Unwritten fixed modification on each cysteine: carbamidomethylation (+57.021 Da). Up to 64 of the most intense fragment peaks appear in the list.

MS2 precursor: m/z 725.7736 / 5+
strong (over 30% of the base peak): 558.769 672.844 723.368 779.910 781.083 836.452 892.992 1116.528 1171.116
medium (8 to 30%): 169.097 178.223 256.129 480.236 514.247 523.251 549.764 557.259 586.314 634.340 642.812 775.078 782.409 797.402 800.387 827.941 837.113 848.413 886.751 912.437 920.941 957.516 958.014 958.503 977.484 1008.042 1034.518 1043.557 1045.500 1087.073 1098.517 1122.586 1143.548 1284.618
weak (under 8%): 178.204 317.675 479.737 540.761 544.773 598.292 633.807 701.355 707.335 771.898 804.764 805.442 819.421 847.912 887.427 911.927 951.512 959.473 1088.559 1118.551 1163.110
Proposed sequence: GDK(gg)ADKASASAPAPASATEILLTPAREEQPPQHR 0.50; alternatively GDKADK(gg)ASASAPAPASATEILLTPAREEQPPQHR 0.45
Protein: Integral membrane protein 2C (ITM2C, Q9NQX7)
Organism: Homo sapiens
What each peak is for the leading candidate: 169.097 = AP internal, 256.129 = SAP internal, 317.675 = y_5²⁺, 479.737 = b_9²⁺, 514.247 = b_10-H2O²⁺, 523.251 = b_10²⁺, 549.764 = b_11-H2O²⁺, 557.259 = PASATE internal, 558.769 = b_11²⁺, 598.292 = b_12-H2O²⁺, 633.807 = b_13-H2O²⁺, 634.340 = y_5, 642.812 = b_13²⁺, 672.844 = y_11²⁺, 723.368 = y_12²⁺, 779.910 = y_13²⁺, 781.083 = y_21³⁺, 800.387 = b_7, 804.764 = y_22³⁺, 827.941 = y_14-NH3²⁺, 836.452 = y_14²⁺, 837.113 = y_23³⁺, 847.912 = b_18-NH3²⁺, 848.413 = b_18-NH3²⁺ 13C, 887.427 = b_8, 892.992 = y_15²⁺, 911.927 = b_19-H2O²⁺, 912.437 = b_19-NH3²⁺, 920.941 = b_19²⁺, 957.516 = y_16²⁺, 958.014 = y_16²⁺ 13C, 977.484 = b_20²⁺, 1008.042 = y_17²⁺, 1043.557 = y_18²⁺, 1045.500 = b_10, 1087.073 = y_19²⁺, 1098.517 = b_11-H2O, 1116.528 = b_11, 1122.586 = y_20²⁺, 1171.116 = y_21²⁺, 1284.618 = b_13

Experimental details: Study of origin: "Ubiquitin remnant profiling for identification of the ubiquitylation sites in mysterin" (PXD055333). The specimen is from Homo sapiens. Sample conditions: strain: HEK293T; material: cells; genotype: mysterin RING finger mutant (H4014N) overexpression; extract: K-ε-GG ubiquitin remnant peptide enrichment. For digestion, trypsin was used. Acquisition details: instrument Orbitrap Fusion Lumos, fragmentation HCD.